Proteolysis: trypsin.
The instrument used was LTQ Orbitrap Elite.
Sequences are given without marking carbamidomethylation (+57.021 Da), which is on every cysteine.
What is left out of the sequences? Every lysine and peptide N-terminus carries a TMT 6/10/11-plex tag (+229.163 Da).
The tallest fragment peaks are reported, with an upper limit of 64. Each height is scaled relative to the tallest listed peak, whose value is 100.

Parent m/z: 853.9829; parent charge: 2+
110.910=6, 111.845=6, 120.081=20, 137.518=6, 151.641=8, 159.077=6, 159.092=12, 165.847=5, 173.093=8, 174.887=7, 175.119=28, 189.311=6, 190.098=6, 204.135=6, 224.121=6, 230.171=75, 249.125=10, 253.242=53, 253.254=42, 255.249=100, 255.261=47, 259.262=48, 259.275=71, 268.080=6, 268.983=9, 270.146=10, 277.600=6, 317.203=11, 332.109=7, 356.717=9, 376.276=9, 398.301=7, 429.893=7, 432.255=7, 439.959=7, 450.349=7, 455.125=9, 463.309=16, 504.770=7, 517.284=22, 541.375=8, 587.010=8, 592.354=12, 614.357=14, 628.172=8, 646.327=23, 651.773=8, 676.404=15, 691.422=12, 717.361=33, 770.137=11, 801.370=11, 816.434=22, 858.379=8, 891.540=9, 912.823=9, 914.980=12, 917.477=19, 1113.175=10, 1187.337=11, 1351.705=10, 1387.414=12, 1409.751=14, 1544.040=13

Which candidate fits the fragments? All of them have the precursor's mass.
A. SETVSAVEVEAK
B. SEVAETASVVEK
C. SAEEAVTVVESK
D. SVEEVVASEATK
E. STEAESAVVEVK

The answer is SAEEAVTVVESK, option C. Matched b and y fragment ions: 2 for A, 3 for B, 11 for C, 2 for D and 2 for E.

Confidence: 0.99
Labelled peaks: 376.28 y1+, 463.31 y2+, 592.35 y3+, 691.42 y4+, 891.54 y6+, 317.20 b1+, 517.28 b3+, 646.33 b4+, 717.36 b5+, 816.43 b6+, 917.48 b7+, 230.17 tag ion